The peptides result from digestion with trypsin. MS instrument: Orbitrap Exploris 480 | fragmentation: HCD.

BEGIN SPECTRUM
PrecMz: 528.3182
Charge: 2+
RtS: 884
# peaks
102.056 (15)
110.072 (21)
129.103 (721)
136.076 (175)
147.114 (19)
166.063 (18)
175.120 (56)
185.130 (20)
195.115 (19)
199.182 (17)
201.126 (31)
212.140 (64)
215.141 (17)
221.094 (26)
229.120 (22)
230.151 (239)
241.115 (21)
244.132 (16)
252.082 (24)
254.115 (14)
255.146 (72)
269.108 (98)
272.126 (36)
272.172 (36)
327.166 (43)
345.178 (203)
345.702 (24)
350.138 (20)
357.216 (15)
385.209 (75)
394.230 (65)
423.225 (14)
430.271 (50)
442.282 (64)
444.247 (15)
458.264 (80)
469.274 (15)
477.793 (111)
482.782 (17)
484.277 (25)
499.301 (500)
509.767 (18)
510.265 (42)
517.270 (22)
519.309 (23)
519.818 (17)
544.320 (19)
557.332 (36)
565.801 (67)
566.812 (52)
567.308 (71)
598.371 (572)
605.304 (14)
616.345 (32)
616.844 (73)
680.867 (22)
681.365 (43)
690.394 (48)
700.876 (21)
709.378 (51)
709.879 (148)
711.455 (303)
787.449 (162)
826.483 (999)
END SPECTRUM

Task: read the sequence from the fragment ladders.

A neutral mass of 1054.622 Da follows from the precursor at m/z 528.3182 with charge 2+.

y-ion ladder, read starting at the C-terminus, from H2O plus a proton (19.018):
y1 175.120: +156.102 = R
y2 272.172: +97.052 = P
y4 442.282: +170.110 = a gap, perhaps A + V, or G + L/I
y5 499.301: +57.019 = G
y6 598.371: +99.070 = V
y7 711.455: +113.084 = L/I
y8 826.483: +115.028 = D
What is left from the last y ion to MH+: 229.15 = a gap, perhaps K + T

In the b series, reading runs from the N-terminus and begins at a proton (1.007):
b2 230.151: +229.144 = a gap, perhaps K + T
b3 345.178: +115.027 = D
b4 458.264: +113.086 = L/I
b5 557.332: +99.068 = V

So far the sequence reads (229.144 Da)DLVG(170.110 Da)PR, with masses in place of the unread parts. L = Leu or Ile.

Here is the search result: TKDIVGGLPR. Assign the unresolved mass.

- TK: calculated 229.143, observed 229.144
- GL: calculated 170.106, observed 170.110
Total: 1054.613 Da calculated, 1054.622 Da from the precursor.

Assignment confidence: 0.99
Fragment assignments: 175.120: y1 | 201.126: int. DI-CO | 212.140: b2-H2O | 229.120: int. DI | 230.151: b2 | 244.132: int. KD | 255.146: y2-NH3 | 272.172: y2 | 327.166: b3-H2O | 345.178: b3 | 357.216: int. KDI | 385.209: int. DIVG | 430.271: a4 | 442.282: y4 | 458.264: b4 | 477.793: y9++ | 499.301: y5 | 519.309: precursor-H2O++ | 557.332: b5 | 598.371: y6 | 711.455: y7 | 826.483: y8